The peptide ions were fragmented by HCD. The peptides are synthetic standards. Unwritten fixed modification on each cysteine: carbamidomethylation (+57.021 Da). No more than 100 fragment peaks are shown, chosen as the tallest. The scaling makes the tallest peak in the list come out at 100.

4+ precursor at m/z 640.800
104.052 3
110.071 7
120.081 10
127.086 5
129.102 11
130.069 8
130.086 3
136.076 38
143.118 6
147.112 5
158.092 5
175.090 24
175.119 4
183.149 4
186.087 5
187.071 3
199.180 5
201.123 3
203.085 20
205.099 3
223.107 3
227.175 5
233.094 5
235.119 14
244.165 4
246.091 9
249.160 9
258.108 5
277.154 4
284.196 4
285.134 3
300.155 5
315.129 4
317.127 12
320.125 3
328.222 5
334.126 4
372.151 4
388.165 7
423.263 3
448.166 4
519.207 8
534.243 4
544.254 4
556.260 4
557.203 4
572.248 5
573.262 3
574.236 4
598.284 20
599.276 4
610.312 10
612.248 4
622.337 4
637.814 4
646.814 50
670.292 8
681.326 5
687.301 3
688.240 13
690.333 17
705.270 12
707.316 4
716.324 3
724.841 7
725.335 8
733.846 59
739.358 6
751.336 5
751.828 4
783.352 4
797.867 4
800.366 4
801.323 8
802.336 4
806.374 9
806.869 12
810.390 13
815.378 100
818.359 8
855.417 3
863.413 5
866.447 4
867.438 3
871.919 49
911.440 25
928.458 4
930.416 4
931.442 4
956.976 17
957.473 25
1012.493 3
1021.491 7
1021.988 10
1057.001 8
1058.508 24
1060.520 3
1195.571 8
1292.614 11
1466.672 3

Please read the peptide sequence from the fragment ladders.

The precursor ion (m/z 640.800, charge 4+) has a neutral mass of 2559.171 Da.

y ions: C-terminus first, starting mass water plus a proton (19.018):
y1 147.112: +128.094 = K
y ion 610.312: +463.200 = residues left unassigned
y ion 739.358: +129.046 = E
y ion 810.390: +71.032 = A
y ion 911.440: +101.050 = T
y ion 1058.508: +147.068 = F
y ion 1195.571: +137.063 = H
y ion 1292.614: +97.043 = P
y ion 1466.672: +174.058 = tentatively S + S
The gap from the last y ion to the whole peptide (MH+) is 1093.51, which corresponds to residues left unassigned

Beginning at a proton (1.007), read the b ions from the N-terminus:
b2 203.085: +202.078 = a mass that would fit A + M, or D + S, or T + T
b3 334.126: +131.041 = M
b4 448.166: +114.040 = N
b5 519.207: +71.041 = A
b ion 705.270: +186.063 = a mass that would fit W, or A + D, or E + G
b ion 818.359: +113.089 = L/I
b ion 931.442: +113.083 = L/I

The complement of y 1466.672 lies 163.07 from b 931.442: Y

Putting the steps together: [202.078 Da]MNA[186.063 Da]LLY[174.058 Da]PHFTAE[463.200 Da]K. This is not a full sequence. I and L are not distinguished.

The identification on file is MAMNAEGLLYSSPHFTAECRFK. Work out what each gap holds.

202.078 = MA (calculated 202.078)
186.063 = EG (calculated 186.064)
174.058 = SS (calculated 174.064)
463.200 = C[Carbamidomethyl]RF (calculated 463.200)
The peptide's calculated mass is 2559.171 Da.

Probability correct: 99%
Annotated peaks: 815.378 y13^2+, 733.846 y12^2+, 646.814 y10^2+, 871.919 y14^2+, 136.076 imm. Y, 911.440 y7, 957.473 y16^2+ iso1, 175.090 a2, 1058.508 y8, 598.284 y9^2+, 203.085 b2, 956.976 y16^2+, 690.333 y11^2+, 235.119 int. PH, 688.240 b7-NH3, 810.390 y6, 806.869 y13-NH3^2+, 317.127 int. AMN, 705.270 b7, 129.102 y1-H2O, 1292.614 y10, 1021.988 y17^2+ iso1, 610.312 y4, 120.081 imm. F, 246.091 int. MN, 806.374 y13-H2O^2+, 519.207 b5, 725.335 y12-NH3^2+, 801.323 b8-NH3, 1057.001 y18^2+, 1195.571 y9, 818.359 b8, 1021.491 y17^2+, 388.165 int. AMNA, 724.841 y12-H2O^2+, 110.071 imm. H, 739.358 y5, 186.087 int. NA, 258.108 int. AEG, 158.092 int. NA-CO, 227.175 int. LL, 300.155 int. EGL, 147.112 y1, 863.413 y14-NH3^2+, 681.326 y17^3+, 199.180 int. LL-CO, 284.196 int. GLL, 637.814 y10-H2O^2+, 315.129 int. NAE, 751.828 b14^2+, 928.458 y15^2+, 931.442 b9, 334.126 b3, 448.166 b4, 372.151 int. NAEG, 277.154 y2-NH3, 1466.672 y12, 285.134 int. HF, 104.052 imm. M, 1012.493 y17-H2O^2+, 187.071 int. EG, 130.086 y1-NH3